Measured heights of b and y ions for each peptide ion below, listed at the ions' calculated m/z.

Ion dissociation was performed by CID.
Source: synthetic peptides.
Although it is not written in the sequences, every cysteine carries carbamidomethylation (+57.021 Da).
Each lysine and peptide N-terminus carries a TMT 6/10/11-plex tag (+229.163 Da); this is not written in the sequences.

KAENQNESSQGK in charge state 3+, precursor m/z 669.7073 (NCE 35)
(1420.69,1%) (y11)
(1359.73,1%) (b8)
(1272.69,1%) (b7)
(1220.61,5%) (y9)
(1143.65,3%) (b6)
(1106.56,2%) (y8)
(1029.61,4%) (b5)
(978.51,12%) (y7)
(901.55,4%) (b4)
(864.46,13%) (y6)
(816.42,8%) (b11 2+)
(787.51,24%) (b3)
(735.42,50%) (y5)
(723.88,15%) (b9 2+)
(710.85,1%) (y11 2+)
(680.37,19%) (b8 2+)
(675.33,1%) (y10 2+)
(658.47,38%) (b2)
(648.39,41%) (y4)
(636.85,100%) (b7 2+)
(610.81,3%) (y9 2+)
(587.43,7%) (b1)
(572.33,52%) (b6 2+)
(561.36,19%) (y3)
(553.79,1%) (y8 2+)
(515.31,22%) (b5 2+)
(451.28,7%) (b4 2+)
(433.30,35%) (y2)
(432.73,7%) (y6 2+)
(394.26,15%) (b3 2+)
(376.28,10%) (y1)
(329.74,3%) (b2 2+)
(281.18,1%) (y3 2+)
(217.15,1%) (y2 2+)

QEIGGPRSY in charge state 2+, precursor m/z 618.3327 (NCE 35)
(878.44,42%) (y8)
(811.45,6%) (b6)
(749.39,66%) (y7)
(714.40,54%) (b5)
(657.38,38%) (b4)
(636.31,32%) (y6)
(600.36,48%) (b3)
(579.29,10%) (y5)
(527.80,22%) (b8 2+)
(522.27,10%) (y4)
(487.27,90%) (b2)
(484.28,100%) (b7 2+)
(358.23,26%) (b1)
(269.11,8%) (y2)
(182.08,2%) (y1)

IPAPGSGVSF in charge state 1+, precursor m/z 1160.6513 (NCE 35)
(995.57,15%) (b9)
(908.54,21%) (b8)
(818.40,97%) (y9)
(809.47,7%) (b7)
(752.45,5%) (b6)
(721.35,4%) (y8)
(665.42,2%) (b5)
(650.31,100%) (y7)
(511.34,19%) (b3)
(440.31,2%) (b2)
(352.19,1%) (y3)
(343.25,5%) (b1)

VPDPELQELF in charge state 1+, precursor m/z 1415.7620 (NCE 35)
(1250.68,73%) (b9)
(1137.60,56%) (b8)
(1087.53,62%) (y9)
(1008.56,20%) (b7)
(880.50,16%) (b6)
(875.45,28%) (y7)
(767.41,15%) (b5)
(649.36,1%) (y5)
(541.32,100%) (b3)
(536.27,1%) (y4)